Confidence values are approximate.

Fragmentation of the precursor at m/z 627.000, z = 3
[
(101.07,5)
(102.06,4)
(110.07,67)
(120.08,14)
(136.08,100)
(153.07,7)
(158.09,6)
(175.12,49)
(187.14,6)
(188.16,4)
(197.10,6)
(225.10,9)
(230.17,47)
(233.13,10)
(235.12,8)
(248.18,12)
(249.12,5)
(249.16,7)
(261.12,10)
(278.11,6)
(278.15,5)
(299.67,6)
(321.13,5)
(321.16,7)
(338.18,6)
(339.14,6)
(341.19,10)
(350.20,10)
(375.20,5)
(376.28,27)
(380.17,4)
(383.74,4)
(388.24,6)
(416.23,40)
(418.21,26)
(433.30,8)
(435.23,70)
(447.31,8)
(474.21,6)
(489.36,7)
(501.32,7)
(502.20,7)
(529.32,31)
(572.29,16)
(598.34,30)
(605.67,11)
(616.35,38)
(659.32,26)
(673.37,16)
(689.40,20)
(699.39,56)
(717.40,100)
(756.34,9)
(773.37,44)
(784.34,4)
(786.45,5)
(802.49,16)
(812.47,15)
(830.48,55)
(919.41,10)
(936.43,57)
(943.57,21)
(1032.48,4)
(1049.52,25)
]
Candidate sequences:
  (tmt)-GELSTLLYNSHPYR: 0.99
Modified residues: a TMT 6/10/11-plex tag on the N-terminus
Molecular formula: C82[13C]4H132N21[15N]O25
Observed mass: 1877.978 Da
Labelled peaks: {"102.06": "immonium E", "110.07": "immonium H", "136.08": "immonium Y", "158.09": "y(1)-NH3", "175.12": "y(1)", "197.10": "internal SH-CO", "225.10": "internal SH", "230.17": "tag ion", "233.13": "internal PY-CO", "235.12": "internal HP", "261.12": "internal PY", "278.11": "internal YN", "321.13": "internal NSH-H2O", "321.16": "y(2)-NH3", "338.18": "y(2)", "339.14": "internal NSH", "388.24": "a(2)", "416.23": "b(2)", "418.21": "y(3)-NH3", "435.23": "y(3)", "501.32": "a(3)", "502.20": "internal YNSH", "529.32": "b(3)", "572.29": "y(4)", "598.34": "b(4)-H2O", "616.35": "b(4)", "659.32": "y(5)", "689.40": "a(5)", "699.39": "b(5)-H2O", "717.40": "b(5)", "756.34": "y(6)-NH3", "773.37": "y(6)", "802.49": "a(6)", "812.47": "b(6)-H2O", "830.48": "b(6)", "919.41": "y(7)-NH3", "936.43": "y(7)", "943.57": "b(7)", "1032.48": "y(8)-NH3", "1049.52": "y(8)"}

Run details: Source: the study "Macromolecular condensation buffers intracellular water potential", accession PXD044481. Taxonomy: Mus musculus. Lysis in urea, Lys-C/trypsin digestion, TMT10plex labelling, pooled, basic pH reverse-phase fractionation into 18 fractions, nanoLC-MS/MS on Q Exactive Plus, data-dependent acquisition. Sample details: material: primary lung fibroblasts; tmt channels: control, hypoosmotic, hyperosmotic, low temperature, high temperature (duplicates) mixed in one run. Digestion of the proteins employed trypsin. Precursor fragmentation: HCD.